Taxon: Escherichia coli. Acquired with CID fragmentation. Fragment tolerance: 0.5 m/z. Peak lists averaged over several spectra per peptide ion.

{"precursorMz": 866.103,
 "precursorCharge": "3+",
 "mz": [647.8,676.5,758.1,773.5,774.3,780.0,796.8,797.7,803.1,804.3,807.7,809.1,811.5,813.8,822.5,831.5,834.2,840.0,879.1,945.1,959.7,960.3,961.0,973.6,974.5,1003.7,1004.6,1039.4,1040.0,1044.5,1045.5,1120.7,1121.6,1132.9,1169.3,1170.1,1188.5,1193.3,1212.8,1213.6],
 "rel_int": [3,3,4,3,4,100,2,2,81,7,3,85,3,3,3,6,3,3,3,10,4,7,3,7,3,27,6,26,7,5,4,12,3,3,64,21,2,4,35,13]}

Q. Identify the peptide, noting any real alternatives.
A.
* TASPYASYLQYGHIAGIDEILEGK (99%)

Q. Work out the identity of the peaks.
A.
  647.8 y12^2+
  676.5 y13^2+
  758.1 y14^2+
  780.0 y21^3+
  809.1 y22^3+
  973.6 y9
  974.5 y9 iso1
  1003.7 y18^2+
  1039.4 y19^2+
  1044.5 y10
  1045.5 y10 iso1
  1120.7 y20^2+
  1169.3 y21^2+
  1212.8 y22^2+

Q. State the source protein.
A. Periplasmic oligopeptide-binding protein OppA (oppA, P23843), residues 131 to 154.